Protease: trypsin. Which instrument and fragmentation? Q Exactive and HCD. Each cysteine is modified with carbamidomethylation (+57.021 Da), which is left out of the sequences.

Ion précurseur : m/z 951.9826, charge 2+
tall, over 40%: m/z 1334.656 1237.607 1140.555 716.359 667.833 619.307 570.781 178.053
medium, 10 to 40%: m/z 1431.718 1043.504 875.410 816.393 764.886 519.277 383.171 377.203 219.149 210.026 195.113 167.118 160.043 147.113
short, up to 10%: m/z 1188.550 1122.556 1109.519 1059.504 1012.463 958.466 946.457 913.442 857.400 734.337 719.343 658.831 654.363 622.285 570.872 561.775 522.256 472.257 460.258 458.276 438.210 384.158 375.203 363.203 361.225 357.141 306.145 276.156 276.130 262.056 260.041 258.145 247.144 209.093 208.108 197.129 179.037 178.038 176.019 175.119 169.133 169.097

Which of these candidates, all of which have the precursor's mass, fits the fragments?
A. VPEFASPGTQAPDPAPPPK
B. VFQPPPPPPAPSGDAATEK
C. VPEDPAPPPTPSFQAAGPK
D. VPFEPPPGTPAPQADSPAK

Candidate B. Matched b and y fragment ions: 2 for A, 21 for B, 2 for C and 3 for D.

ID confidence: 99%
Peak labels: y1 = 147.11; int(PP-CO) = 167.12; int(PA) = 169.10; int(PP) = 195.11; a2 = 219.15; b2 = 247.14; y2-H2O = 258.15; y2 = 276.16; int(PSGD) = 357.14; int(PPPA) = 363.20; b3 = 375.20; y3 = 377.20; y9 2+ = 438.21; int(PPPPA) = 460.26; b4 = 472.26; y5 = 519.28; y11 2+ = 522.26; y12-H2O 2+ = 561.78; y12 2+ = 570.78; y13 2+ = 619.31; y14-H2O 2+ = 658.83; y14 2+ = 667.83; y15 2+ = 716.36; y16 2+ = 764.89; y9-H2O = 857.40; y9 = 875.41; y10 = 946.46; y11 = 1043.50; y12 = 1140.56; y13 = 1237.61; y14 = 1334.66; y15 = 1431.72